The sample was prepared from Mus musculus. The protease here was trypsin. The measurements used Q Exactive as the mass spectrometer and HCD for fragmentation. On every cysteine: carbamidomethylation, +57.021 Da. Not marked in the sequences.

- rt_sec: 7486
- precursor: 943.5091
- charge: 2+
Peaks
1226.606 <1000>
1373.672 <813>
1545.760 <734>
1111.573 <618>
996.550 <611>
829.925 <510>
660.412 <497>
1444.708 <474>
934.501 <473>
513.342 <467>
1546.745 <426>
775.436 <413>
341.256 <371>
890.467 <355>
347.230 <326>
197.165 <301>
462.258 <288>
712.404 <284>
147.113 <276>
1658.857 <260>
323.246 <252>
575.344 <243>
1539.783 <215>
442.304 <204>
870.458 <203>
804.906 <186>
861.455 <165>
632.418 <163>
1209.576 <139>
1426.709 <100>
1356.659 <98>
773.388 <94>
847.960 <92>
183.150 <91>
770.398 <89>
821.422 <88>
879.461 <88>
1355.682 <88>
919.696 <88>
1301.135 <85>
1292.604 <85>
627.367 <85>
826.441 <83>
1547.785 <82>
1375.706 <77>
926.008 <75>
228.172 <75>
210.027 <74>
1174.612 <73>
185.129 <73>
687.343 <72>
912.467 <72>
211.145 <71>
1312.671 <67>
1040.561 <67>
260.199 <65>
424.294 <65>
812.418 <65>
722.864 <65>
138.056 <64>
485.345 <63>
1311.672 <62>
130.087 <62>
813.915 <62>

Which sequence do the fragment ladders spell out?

The precursor, m/z 943.5091 with charge state 2+, has neutral mass 1885.004 Da.

In the y series, reading runs from the C-terminus and begins at water plus a proton (19.018):
y1 147.113: +128.095 = K
y2 260.199: +113.086 = L/I
y3 347.230: +87.031 = S
y4 462.258: +115.028 = D
y5 575.344: +113.086 = L/I
y6 712.404: +137.060 = H
y7 826.441: +114.037 = N
y9 996.550: +170.109 = a gap that could be A + V, or G + L/I
y10 1111.573: +115.023 = D
y11 1226.606: +115.033 = maybe D
y12 1373.672: +147.066 = F
y13 1444.708: +71.036 = A
y14 1545.760: +101.052 = T
y15 1658.857: +113.097 = L/I
Taking the last y ion from MH+ leaves 227.15 = a gap that could be A + R, or K + V

b ions: N-terminus first, starting mass one proton (1.007):
b2 228.172: +227.165 = a gap that could be K + V
b3 341.256: +113.084 = L/I
b4 442.304: +101.048 = T
b5 513.342: +71.038 = A
b6 660.412: +147.070 = F
b7 775.436: +115.024 = maybe D
b8 890.467: +115.031 = D
b 1174.612: +284.145 = a gap that could be F + H, or Q + R
b 1311.672: +137.060 = H
b 1539.783: +228.111 = a gap that could be D + L/I, or E + V, or M + P
From the last b ion to the whole peptide (MH+ - H2O): 328.22 = an unassigned stretch

These steps get as far as [227.165 Da]LTAF[115.024 Da]D[170.109 Da]NHLDSLK, leaving the gaps open. Leu and Ile weigh the same, so both are written L.

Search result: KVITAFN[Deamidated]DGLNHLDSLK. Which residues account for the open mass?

227.165 = KV (calculated 227.163)
115.024 = N[Deamidated] (calculated 115.027)
170.109 = GL (calculated 170.106)
Its calculated mass is 1884.995 Da, and the precursor gives 1885.004.

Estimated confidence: firm
Ion assignments:
1226.606	y11
1373.672	y12
1545.760	y14
1111.573	y10
996.550	y9
829.925	y15++
660.412	b6
1444.708	y13
934.501	p-H2O++
513.342	b5
775.436	b7
341.256	b3
890.467	b8
347.230	y3
462.258	y4
712.404	y6
147.113	y1
1658.857	y15
323.246	b3-H2O
575.344	y5
1539.783	b14
442.304	b4
870.458	b16++
804.906	b15-H2O++
861.455	b16-H2O++
632.418	a6
1209.576	y11-NH3
1426.709	y13-H2O
1356.659	y12-NH3
773.388	y14++
770.398	b14++
821.422	y15-NH3++
879.461	y16++
1355.682	y12-H2O
826.441	y7
228.172	b2
1174.612	b11
687.343	y12++
211.145	b2-NH3
1312.671	b12 M+1
260.199	y2
424.294	b4-H2O
722.864	y13++
485.345	a5
1311.672	b12
130.087	y1-NH3
813.915	b15++